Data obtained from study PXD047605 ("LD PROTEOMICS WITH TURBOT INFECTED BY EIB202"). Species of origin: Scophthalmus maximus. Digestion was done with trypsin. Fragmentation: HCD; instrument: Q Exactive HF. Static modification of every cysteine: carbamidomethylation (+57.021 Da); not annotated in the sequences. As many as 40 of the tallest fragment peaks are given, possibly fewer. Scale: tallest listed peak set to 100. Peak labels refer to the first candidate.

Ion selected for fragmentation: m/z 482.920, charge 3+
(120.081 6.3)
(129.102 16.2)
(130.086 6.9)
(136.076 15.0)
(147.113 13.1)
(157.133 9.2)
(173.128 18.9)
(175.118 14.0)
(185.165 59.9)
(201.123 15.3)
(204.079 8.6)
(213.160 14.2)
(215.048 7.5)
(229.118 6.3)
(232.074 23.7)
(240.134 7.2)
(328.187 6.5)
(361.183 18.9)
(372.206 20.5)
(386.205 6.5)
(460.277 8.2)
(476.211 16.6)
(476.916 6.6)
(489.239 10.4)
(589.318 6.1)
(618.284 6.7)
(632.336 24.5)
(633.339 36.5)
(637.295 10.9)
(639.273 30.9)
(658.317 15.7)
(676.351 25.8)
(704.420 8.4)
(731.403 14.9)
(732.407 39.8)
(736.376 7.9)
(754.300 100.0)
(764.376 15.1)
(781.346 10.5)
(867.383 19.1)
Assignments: 129.102 y1-H2O | 130.086 y1-NH3 | 147.113 y1 | 386.205 b6^2+ | 460.277 y4 | 476.916 precursor-H2O^3+ | 589.318 y5 | 658.317 b5 | 676.351 y6
Candidate: RKDEELSEALEK
How sure: 0.90
Mods: none | Chemical formula: C60H103N17O24 | Calculated monoisotopic mass: 1445.7362 Da | Intensity explained: 15% | Order not fixed by the main ion series: R1-E5, A9-E11